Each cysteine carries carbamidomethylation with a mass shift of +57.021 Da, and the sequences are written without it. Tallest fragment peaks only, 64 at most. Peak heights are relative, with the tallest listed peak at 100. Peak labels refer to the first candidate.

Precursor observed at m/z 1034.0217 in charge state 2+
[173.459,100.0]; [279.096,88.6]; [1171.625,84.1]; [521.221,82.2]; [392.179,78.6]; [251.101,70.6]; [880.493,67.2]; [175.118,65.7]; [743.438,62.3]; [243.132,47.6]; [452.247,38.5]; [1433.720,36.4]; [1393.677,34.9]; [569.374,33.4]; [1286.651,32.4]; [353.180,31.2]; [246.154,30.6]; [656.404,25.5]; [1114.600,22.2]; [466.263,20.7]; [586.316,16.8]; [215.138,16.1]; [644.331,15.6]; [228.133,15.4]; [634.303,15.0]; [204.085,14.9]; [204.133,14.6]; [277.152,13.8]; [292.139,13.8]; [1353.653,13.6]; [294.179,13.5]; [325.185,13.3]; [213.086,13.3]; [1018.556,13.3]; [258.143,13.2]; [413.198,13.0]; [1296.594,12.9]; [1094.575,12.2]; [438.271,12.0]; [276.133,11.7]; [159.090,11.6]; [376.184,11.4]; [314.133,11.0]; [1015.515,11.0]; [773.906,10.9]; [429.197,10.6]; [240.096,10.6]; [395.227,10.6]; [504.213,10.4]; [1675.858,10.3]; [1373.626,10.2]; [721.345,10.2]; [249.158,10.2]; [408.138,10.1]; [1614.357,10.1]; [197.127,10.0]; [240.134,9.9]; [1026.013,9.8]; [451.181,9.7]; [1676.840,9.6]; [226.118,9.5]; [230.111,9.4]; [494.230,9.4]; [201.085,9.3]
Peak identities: 175.12 [y1], 246.15 [y2], 569.37 [y5], 656.40 [y6], 743.44 [y7], 880.49 [y8], 1114.60 [y10], 1171.63 [y11], 586.32 [y11++], 1286.65 [y12], 1433.72 [y13], 773.91 [y14++], 1675.86 [y15], 279.10 [b2], 392.18 [b3], 521.22 [b4], 634.30 [b5], 251.10 [a2], 215.14 [internal IE-CO], 243.13 [internal IE], 249.16 [internal YI-CO], 277.15 [internal YI], 292.14 [internal GPH], 376.18 [internal IFD], 429.20 [internal GPHH]
Proposed sequence: DYIEIFDGPHHSSPLIAR
Assignment confidence: near certain
PTMs: none
Calculated mass: 2066.0221 Da
Error: +3.2 ppm
Precursor neutral mass: 2066.029 Da
Specificity: one end was not made by the enzyme
Order not shown by the fragments: D1-Y2, P9-H10, P14-I16

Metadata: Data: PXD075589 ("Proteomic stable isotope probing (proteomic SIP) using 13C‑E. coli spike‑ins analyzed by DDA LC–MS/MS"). The sample: organism: mouse gut microbiome with Escherichia coli spike-in; material: feces peptides spiked with E. coli peptides; treatment: 13C-labeled E. coli peptide spike-in; dose: 50 atom% 13C. Proteins were subjected to digestion with trypsin. The peptide ions were fragmented by HCD; the mass spectrometer was Orbitrap Fusion.